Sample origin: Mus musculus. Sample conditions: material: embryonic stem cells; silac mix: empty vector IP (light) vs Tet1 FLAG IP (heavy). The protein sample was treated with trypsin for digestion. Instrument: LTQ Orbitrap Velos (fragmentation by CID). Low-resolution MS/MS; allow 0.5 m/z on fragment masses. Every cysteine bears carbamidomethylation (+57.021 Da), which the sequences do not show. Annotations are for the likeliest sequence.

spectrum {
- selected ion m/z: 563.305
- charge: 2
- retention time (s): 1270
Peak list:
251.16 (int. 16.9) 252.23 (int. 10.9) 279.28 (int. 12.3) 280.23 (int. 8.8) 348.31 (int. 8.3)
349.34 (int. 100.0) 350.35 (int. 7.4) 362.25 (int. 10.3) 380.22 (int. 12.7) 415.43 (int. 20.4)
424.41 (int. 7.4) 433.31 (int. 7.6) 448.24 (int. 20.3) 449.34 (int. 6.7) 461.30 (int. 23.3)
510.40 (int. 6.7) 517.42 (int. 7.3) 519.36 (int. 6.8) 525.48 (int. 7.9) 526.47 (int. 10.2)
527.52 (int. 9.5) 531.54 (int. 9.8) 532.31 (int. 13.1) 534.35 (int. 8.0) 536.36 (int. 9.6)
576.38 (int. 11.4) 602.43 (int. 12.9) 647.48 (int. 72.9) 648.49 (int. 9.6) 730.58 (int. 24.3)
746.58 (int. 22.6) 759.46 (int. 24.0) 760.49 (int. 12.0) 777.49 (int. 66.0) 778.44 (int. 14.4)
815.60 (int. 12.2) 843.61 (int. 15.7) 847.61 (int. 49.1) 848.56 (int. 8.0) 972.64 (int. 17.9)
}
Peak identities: 252.23 = y2 +PK[Label:13C(6)15N(2)], 349.34 = y3 +P, 448.24 = y4 +V, 576.38 = y5 +Q, 647.48 = y6 +A, 746.58 = y7 +V, 847.61 = y8 +T, 424.41 = y8++, 279.28 = b2 +DY, 380.22 = b3 +T, 777.49 = b7, 362.25 = b3-H2O, 461.30 = b4-H2O, 532.31 = b5-H2O, 759.46 = b7-H2O, 251.16 = a2, 350.35 = y3 isotope, 449.34 = y4 isotope, 648.49 = y6 isotope, 760.49 = b7-H2O isotope, 778.44 = b7 isotope, 848.56 = y8 isotope
Top candidate: DYTVAQVPPK[Label:13C(6)15N(2)] [99%]
Chemical formula: C45[13C]6H80N10[15N]2O16
Calculated monoisotopic mass: 1124.5957 Da
Matched intensity: 72%
From protein: Potassium channel tetramerisation domain containing 17 (Kctd17, E0CYQ0)
Location: 125-134
Protein's organism: Mus musculus
Order taken from the database: D1-Y2, P9-K10